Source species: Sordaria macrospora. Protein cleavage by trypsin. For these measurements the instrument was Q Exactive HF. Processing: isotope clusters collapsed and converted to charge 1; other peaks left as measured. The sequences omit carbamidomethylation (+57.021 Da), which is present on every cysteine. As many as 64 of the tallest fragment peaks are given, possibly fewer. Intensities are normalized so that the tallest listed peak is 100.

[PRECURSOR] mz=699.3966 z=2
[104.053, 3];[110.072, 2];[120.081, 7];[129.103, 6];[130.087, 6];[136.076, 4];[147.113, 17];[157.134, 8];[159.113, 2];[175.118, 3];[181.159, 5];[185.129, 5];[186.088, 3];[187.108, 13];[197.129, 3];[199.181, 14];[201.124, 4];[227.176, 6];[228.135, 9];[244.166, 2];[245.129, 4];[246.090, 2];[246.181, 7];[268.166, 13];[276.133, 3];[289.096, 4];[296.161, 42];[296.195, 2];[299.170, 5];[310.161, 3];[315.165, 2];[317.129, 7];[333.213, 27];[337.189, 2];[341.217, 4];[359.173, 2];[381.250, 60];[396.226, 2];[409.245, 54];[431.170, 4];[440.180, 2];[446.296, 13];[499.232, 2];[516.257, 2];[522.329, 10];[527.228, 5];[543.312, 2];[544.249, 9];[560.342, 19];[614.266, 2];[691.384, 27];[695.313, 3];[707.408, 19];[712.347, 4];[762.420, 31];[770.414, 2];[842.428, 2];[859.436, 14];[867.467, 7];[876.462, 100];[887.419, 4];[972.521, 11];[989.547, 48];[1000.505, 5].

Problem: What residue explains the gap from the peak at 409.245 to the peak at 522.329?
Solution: Between the peaks lies a gap of 113.084, matching leucine or isoleucine (L/I), for which the residue mass is 113.084.

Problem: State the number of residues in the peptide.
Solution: It has 13 residues.

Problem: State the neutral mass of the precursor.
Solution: That works out to 1396.779 Da: (m/z − 1.00728) × 2.

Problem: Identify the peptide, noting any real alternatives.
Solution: (-17.03)-QLALLNAMNLSVK
How sure: 99%

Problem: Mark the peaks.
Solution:
immonium M	104.053
y1-H2O	129.103
y1-NH3	130.087
y1	147.113
internal LA-CO	157.134
internal SV-CO	159.113
internal LA	185.129
internal NA	186.088
internal SV	187.108
a2	197.129
internal LL-CO	199.181
internal LS	201.124
internal LL	227.176
internal LN	228.135
internal MN	246.090
y2	246.181
a3	268.166
b3	296.161
internal LNA	299.170
internal NLS	315.165
internal NAM	317.129
y3	333.213
y6-H2O^2+	337.189
internal LLN	341.217
internal MNL	359.173
a4	381.250
b4	409.245
internal NAMN	431.170
y4	446.296
b5	522.329
y5-NH3	543.312
y5	560.342
y6	691.384
b7	707.408
y7	762.420
y8-NH3	859.436
y8	876.462
y9-NH3	972.521
y9	989.547

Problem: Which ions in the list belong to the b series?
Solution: b3, b4, b5 and b7.